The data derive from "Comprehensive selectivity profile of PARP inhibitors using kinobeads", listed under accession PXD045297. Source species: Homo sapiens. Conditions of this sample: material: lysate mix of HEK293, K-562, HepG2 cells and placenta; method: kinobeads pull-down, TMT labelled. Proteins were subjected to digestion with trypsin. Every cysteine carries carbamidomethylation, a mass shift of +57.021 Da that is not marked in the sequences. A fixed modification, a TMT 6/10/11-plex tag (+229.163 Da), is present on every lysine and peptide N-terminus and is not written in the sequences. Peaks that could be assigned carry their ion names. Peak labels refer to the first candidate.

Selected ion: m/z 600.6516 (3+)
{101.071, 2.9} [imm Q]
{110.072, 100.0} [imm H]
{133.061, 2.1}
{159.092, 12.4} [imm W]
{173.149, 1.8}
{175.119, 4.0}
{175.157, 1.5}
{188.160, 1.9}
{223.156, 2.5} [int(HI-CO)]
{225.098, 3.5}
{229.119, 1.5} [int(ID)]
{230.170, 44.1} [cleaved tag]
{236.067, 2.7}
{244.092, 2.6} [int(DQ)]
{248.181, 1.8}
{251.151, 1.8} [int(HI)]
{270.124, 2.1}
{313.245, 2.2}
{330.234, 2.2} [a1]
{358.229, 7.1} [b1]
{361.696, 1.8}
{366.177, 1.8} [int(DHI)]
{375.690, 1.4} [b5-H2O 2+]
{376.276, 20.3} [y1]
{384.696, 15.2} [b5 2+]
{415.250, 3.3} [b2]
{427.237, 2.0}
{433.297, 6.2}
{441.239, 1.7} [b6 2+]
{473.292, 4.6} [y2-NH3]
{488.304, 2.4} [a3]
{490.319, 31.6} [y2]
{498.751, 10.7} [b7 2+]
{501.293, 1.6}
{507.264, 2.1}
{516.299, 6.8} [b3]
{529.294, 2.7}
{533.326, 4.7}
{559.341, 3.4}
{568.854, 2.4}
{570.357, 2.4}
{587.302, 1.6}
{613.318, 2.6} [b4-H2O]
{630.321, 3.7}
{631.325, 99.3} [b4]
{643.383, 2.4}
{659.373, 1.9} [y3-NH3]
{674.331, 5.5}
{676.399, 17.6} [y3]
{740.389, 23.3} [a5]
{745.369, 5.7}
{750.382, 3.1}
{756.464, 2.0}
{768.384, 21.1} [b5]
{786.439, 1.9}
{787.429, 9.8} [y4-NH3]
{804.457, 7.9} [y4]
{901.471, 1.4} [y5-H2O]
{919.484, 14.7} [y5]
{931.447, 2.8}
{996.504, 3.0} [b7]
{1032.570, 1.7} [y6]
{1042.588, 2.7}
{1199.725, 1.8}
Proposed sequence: QGTDHIDQWNK [confident, 99%]
Chemical formula: C73[13C]8H124N20[15N]2O24
Calculated mass: 1798.9368 Da
Mass error: -2.1 ppm
Share of listed intensity explained: 85%
Bonds covered: 10 of 10
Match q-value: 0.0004
Protein's organism: Homo sapiens
Residues the ladder does not order: none